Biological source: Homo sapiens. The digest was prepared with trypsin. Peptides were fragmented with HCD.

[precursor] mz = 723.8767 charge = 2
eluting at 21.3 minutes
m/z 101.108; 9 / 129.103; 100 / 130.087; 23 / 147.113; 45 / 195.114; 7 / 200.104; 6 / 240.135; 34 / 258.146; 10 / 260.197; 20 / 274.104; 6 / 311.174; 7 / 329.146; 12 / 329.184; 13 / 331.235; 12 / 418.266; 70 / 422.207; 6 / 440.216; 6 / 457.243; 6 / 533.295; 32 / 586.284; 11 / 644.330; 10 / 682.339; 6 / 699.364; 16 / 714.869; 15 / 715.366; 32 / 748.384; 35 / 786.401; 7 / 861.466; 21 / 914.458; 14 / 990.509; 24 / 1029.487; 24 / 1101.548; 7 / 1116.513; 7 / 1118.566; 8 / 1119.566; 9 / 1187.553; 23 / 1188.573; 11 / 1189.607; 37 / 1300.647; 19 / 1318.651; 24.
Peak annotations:
147.113 → y1 +K
260.197 → y2 +I
331.235 → y3 +A
418.266 → y4 +S
533.295 → y5 +N(deam)
748.384 → y7 +SQ
861.466 → y8 +L
990.509 → y9 +E
1118.566 → y10 +Q
1189.607 → y11 +A
1318.651 → y12 +E
258.146 → b2 +KE
329.184 → b3 +A
457.243 → b4 +Q
586.284 → b5 +E
699.364 → b6 +L
786.401 → b7 +S
914.458 → b8 +Q
1029.487 → b9 +N(deam)
1116.513 → b10 +S
1187.553 → b11 +A
1300.647 → b12 +I
129.103 → y1-H2O
130.087 → y1-NH3
644.330 → y6-NH3
1101.548 → y10-NH3
240.135 → b2-H2O
311.174 → b3-H2O
440.216 → b4-NH3
682.339 → b6-NH3
101.108 → a1
714.869 → parent-H2O²⁺
715.366 → parent-NH3²⁺
200.104 → internal AQ
274.104 → internal N(deam)SA
329.146 → internal EAQ
1119.566 → y10 iso1
Putative peptide: KEAQELSQN(deam)SAIK, probability 99%
Chemical formula: C60H103N17O24; Mass error: +1.8 ppm; Backbone bonds with an ion: 12 of 12; Measured neutral mass: 1445.739 Da; Order taken from the database: none